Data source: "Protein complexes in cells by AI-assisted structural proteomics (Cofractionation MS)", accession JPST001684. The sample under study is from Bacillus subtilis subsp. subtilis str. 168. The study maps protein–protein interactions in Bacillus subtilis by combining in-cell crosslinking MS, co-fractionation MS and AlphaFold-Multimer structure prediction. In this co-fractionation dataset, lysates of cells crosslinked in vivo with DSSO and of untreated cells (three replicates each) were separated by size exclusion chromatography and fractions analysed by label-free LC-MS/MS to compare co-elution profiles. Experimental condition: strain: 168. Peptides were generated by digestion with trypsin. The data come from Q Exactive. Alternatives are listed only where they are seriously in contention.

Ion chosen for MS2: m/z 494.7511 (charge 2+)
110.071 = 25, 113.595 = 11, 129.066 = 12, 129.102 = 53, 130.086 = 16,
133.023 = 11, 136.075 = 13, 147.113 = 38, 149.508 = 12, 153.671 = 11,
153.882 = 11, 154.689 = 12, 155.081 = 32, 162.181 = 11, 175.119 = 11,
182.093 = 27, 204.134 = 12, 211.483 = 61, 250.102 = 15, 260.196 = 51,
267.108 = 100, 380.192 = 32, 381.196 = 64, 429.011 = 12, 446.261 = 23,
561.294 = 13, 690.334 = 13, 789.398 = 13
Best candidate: QAVEDGELK
Posterior probability: 99%
Chemical formula: C41H69N11O17
Calculated monoisotopic mass: 987.4873 Da
Explained intensity: 33%
Bond coverage: 5 of 8
Protein match: Small ribosomal subunit biogenesis GTPase RsgA (rsgA, O34530)
Location: 269-277
Taxon: Bacillus subtilis
Precursor neutral mass: 987.488 Da
Assignments: y1-H2O (129.10), y1-NH3 (130.09), y1 (147.11), b2-H2O (182.09), y2 (260.20), y4 (446.26), y6 (690.33), y7 (789.40)